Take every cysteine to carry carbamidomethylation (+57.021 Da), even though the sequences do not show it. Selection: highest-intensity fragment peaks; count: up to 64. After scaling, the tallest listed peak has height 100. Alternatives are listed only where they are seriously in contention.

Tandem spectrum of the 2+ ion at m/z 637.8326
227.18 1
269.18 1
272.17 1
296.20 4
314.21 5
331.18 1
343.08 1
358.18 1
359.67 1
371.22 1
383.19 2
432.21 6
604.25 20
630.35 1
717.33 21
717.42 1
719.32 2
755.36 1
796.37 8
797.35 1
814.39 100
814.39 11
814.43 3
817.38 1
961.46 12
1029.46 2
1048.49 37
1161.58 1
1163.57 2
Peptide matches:
- LLSFPLGDCPR | 99%
PTMs: only the fixed ones
Theoretical neutral mass: 1273.6489 Da
Share of listed intensity explained: 87%
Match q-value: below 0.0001
Stretches of unproven order: G7-D8, P10-R11
Fragment assignments:
272.17  y2
296.20  b3-H2O
314.21  b3
383.19  int PLGD
432.21  y3
604.25  y5
717.33  y6
796.37  y7-H2O
797.35  y7-NH3
814.39  y7
961.46  y8
1048.49  y9
1161.58  y10

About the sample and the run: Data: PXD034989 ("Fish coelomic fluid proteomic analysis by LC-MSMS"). The proteins underwent trypsin digestion. Spectra were acquired on timsTOF Pro.